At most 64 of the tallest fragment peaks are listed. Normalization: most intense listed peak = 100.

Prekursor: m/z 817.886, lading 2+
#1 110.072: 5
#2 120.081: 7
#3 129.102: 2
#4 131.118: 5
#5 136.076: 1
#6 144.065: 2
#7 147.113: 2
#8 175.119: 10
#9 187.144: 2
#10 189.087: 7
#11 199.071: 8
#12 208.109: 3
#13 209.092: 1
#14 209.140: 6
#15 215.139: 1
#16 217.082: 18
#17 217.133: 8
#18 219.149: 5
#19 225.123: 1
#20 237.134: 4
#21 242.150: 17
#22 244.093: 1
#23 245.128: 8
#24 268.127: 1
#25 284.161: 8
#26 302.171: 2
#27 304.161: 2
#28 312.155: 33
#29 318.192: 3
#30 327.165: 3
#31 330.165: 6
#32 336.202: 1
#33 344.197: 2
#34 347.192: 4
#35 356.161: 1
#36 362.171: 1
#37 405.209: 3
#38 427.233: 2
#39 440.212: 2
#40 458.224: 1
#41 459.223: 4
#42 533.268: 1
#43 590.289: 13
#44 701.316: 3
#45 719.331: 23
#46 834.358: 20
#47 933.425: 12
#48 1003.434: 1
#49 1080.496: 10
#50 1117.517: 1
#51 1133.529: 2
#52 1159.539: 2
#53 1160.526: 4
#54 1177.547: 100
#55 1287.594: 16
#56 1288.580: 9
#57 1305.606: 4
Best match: DTIQPFVDEGQTER (confidence 99%)
Modifications: none
Chemical formula: C69H107N19O27
Intensity explained: 85%
Observed mass: 1633.757 Da
Order not shown by the fragments: D1-T2
Interpreted peaks:
#1 110.072: 5 none
#2 120.081: 7 imm F
#3 129.102: 2 none
#4 131.118: 5 none
#5 136.076: 1 none
#6 144.065: 2 none
#7 147.113: 2 none
#8 175.119: 10 y1
#9 187.144: 2 internal TI-CO
#10 189.087: 7 a2
#11 199.071: 8 b2-H2O
#12 208.109: 3 none
#13 209.092: 1 none
#14 209.140: 6 none
#15 215.139: 1 internal TI
#16 217.082: 18 b2
#17 217.133: 8 internal PF-CO
#18 219.149: 5 none
#19 225.123: 1 none
#20 237.134: 4 none
#21 242.150: 17 internal IQ
#22 244.093: 1 none
#23 245.128: 8 internal PF
#24 268.127: 1 none
#25 284.161: 8 none
#26 302.171: 2 a3
#27 304.161: 2 y2
#28 312.155: 33 b3-H2O
#29 318.192: 3 none
#30 327.165: 3 none
#31 330.165: 6 b3
#32 336.202: 1 none
#33 344.197: 2 internal PFV
#34 347.192: 4 none
#35 356.161: 1 none
#36 362.171: 1 internal FVD
#37 405.209: 3 y3
#38 427.233: 2 none
#39 440.212: 2 b4-H2O
#40 458.224: 1 b4
#41 459.223: 4 internal PFVD
#42 533.268: 1 y4
#43 590.289: 13 y5
#44 701.316: 3 y6-H2O
#45 719.331: 23 y6
#46 834.358: 20 y7
#47 933.425: 12 y8
#48 1003.434: 1 none
#49 1080.496: 10 y9
#50 1117.517: 1 none
#51 1133.529: 2 none
#52 1159.539: 2 y10-H2O
#53 1160.526: 4 y10-NH3
#54 1177.547: 100 y10
#55 1287.594: 16 y11-H2O
#56 1288.580: 9 y11-NH3
#57 1305.606: 4 y11

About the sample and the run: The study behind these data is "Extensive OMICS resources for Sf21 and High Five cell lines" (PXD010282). Organisms in this study: Spodoptera frugiperda and Trichoplusia ni. The digest was prepared with trypsin. Where isotope peaks gave a fragment's charge, it was converted to its singly charged m/z.